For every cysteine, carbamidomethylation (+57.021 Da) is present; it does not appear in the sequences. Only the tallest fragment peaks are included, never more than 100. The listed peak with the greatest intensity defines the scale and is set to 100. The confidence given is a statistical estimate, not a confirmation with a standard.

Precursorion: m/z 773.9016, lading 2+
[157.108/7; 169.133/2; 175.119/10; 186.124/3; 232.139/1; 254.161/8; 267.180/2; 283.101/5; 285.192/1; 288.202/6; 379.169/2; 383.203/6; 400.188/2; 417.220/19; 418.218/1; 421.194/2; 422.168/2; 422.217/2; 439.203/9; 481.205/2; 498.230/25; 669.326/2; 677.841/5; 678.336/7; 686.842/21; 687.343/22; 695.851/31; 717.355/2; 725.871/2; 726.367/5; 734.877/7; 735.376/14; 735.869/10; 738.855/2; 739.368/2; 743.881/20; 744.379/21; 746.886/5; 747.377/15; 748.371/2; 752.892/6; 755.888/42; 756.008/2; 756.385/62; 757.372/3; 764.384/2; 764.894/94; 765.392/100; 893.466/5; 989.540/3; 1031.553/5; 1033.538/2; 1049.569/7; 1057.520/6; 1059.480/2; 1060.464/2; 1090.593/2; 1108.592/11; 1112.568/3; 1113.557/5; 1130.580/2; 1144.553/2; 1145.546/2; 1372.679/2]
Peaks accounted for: 175.119 y1 +R | 417.220 y3 +QN | 1049.569 y9 | 695.851 y12++ +PED | 254.161 b2 +RP | 383.203 b3 +E | 498.230 b4 +D | 1130.580 b10 | 1372.679 b12 +QN | 686.842 b12++ | 157.108 y1-H2O | 1031.553 y9-H2O | 481.205 b4-NH3 | 1112.568 b10-H2O | 1113.557 b10-NH3 | 677.841 b12-H2O++ | 678.336 b12-NH3++ | 764.894 precursor-H2O++ | 765.392 precursor-NH3++ | 687.343 b12++ M+1
Putative IDs:
1. RPEDGIVLIDQNR, carrying a sodium ion in place of a proton (+21.982 Da) at an undetermined site	0.90
Observed mass: 1545.789 Da

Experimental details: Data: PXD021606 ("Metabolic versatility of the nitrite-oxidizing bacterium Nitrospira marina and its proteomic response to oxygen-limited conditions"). Sample organism: Nitrospira marina Nb-295. Sample details: strain: Nb-295; material: cells. The enzyme used for digestion was trypsin. Acquisition instrument: Q Exactive.